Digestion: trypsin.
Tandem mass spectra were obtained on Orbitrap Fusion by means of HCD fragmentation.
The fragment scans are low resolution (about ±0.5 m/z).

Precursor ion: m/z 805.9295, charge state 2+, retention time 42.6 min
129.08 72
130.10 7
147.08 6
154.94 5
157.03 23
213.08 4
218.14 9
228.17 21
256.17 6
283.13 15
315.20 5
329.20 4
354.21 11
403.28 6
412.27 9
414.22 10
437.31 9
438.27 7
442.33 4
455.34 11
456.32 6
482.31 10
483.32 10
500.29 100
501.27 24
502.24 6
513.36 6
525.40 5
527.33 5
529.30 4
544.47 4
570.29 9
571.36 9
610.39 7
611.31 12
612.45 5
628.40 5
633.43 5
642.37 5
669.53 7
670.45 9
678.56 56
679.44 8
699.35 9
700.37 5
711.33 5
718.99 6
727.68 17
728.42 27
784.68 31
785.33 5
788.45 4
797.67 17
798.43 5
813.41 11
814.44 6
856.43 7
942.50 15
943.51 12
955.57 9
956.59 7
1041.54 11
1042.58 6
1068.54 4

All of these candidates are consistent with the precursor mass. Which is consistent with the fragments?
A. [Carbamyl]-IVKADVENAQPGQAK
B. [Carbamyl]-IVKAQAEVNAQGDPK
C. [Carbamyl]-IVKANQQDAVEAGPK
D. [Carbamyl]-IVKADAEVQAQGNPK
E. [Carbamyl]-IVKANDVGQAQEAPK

A, peptide [Carbamyl]-IVKADVENAQPGQAK. The counts of b and y ions that match are 19 for A, 8 for B, 8 for C, 9 for D and 9 for E.

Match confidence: probable, 90%
Annotated peaks:
129.08 → a_1
147.08 → y_1
157.03 → b_1
218.14 → y_2
228.17 → a_2
256.17 → b_2
329.20 → y_3-NH3
403.28 → y_4
437.31 → b_4-H2O
455.34 → b_4
482.31 → y_5-H2O
500.29 → y_5
501.27 → y_5 M+1
570.29 → b_5
610.39 → y_6-H2O
611.31 → y_6-NH3
612.45 → y_6-NH3 M+1
628.40 → y_6
678.56 → y_13++
699.35 → y_7
700.37 → y_7 M+1
798.43 → b_7
813.41 → y_8
814.44 → y_8 M+1
942.50 → y_9
1041.54 → y_10
1042.58 → y_10 M+1